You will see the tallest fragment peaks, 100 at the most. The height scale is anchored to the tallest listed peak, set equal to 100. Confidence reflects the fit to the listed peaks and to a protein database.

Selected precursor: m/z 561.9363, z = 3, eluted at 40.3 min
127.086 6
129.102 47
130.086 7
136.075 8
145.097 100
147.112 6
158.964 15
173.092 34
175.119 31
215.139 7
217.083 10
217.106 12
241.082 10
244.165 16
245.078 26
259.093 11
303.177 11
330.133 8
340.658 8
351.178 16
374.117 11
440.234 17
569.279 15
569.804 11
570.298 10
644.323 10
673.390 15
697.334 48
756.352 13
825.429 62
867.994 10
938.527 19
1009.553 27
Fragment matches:
  175.12 y1 +R
  303.18 y2 +Q
  440.23 y3 +H
  569.28 y4 +E
  697.33 y5 +Q
  825.43 y6 +K
  938.53 y7 +L
  1009.55 y8 +A
  569.80 y9++ +E
  756.35 y12++ +DEE
  173.09 b2 +TA
  340.66 y5-NH3++
  145.10 a2
  217.08 internal DE-CO
  241.08 internal EE-H2O
  245.08 internal DE
  259.09 internal EE
  374.12 internal DEE
Ranking:
#1 TADEEEALKQEHQR (near certain, 99%)
Modifications: none | Formula: C68H110N22O28 | Calculated monoisotopic mass: 1682.7860 Da | Bond coverage: 10 of 13 | From protein: Bromodomain adjacent to zinc finger domain protein 1A (BAZ1A, Q9NRL2) | Species: Homo sapiens | Termini: one end was not made by the enzyme | Order taken from the database: T1-A2, D3-E5

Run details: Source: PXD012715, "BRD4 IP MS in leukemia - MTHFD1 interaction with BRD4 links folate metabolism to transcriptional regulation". Sample origin: Homo sapiens. Recorded for this sample: material: nuclear extract of leukemia cells; treatment: anti-BRD4 pull-down; extract: BRD4 immunopurification, on-bead digest. The protease used was trypsin. MS2 spectra: HCD, acquired on Q Exactive.